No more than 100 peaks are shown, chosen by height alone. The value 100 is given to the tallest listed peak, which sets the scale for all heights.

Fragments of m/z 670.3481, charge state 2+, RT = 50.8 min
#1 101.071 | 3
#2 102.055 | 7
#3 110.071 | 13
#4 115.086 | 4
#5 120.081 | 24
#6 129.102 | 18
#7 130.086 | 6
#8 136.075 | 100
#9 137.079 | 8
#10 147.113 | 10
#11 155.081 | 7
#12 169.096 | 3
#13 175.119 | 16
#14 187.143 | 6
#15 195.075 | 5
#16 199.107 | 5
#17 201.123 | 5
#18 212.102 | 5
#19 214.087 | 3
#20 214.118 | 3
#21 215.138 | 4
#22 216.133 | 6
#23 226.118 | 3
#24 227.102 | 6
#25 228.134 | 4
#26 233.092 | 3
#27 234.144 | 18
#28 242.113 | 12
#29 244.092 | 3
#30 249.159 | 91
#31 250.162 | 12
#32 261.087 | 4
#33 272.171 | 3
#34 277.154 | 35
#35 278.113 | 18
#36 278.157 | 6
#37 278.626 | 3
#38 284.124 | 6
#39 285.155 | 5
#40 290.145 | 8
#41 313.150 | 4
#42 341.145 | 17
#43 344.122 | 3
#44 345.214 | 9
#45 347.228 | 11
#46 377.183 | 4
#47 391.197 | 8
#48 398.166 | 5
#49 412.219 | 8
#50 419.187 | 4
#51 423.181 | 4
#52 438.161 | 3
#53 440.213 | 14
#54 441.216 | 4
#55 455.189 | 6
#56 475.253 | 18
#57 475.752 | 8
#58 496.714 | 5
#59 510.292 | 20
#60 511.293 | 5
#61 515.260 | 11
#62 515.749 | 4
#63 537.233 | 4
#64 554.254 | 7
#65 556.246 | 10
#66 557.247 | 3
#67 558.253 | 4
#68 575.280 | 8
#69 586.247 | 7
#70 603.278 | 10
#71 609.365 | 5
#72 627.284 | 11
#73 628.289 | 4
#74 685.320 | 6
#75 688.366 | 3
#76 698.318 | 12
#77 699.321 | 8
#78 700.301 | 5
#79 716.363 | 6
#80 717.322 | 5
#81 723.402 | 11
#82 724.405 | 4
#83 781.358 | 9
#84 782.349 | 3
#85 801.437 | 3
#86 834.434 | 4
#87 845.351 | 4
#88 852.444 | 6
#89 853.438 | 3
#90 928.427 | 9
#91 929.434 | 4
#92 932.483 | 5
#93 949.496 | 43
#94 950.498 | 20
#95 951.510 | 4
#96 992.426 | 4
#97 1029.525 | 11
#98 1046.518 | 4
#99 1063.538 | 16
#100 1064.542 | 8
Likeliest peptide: LYNPENVYLSK [99%]
Chemical formula: C62H94N14O19
Monoisotopic mass: 1338.6820 Da
Error: -0.2 ppm
Backbone bonds with an ion: 9 of 10
Residues the ladder does not order: L1-Y2
Peak annotations:
102.055  immonium E
129.102  y1-H2O
130.086  y1-NH3
136.075  immonium Y
137.079  immonium Y isotope
147.113  y1
199.107  internal PE-CO
201.123  internal LS
212.102  internal NP
214.118  internal NV
216.133  y2-H2O
227.102  internal PE
234.144  y2
244.092  internal EN
249.159  a2
250.162  a2 isotope
277.154  b2
278.113  internal YN
278.157  b2 isotope
341.145  internal NPE
347.228  y3
377.183  internal NVY
391.197  b3
440.213  internal PENV
441.216  internal PENV isotope
455.189  internal NPEN
475.253  y8^2+
475.752  y8^2+ isotope
510.292  y4
511.293  y4 isotope
603.278  internal PENVY
609.365  y5
716.363  internal PENVYL
723.402  y6
724.405  y6 isotope
834.434  y7-H2O
852.444  y7
949.496  y8
950.498  y8 isotope
951.510  y8 2nd isotope
1046.518  y9-NH3
1063.538  y9
1064.542  y9 isotope

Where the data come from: Organism of origin: Drosophila melanogaster. Peptides were generated by digestion with trypsin. Acquisition: HCD on Q Exactive.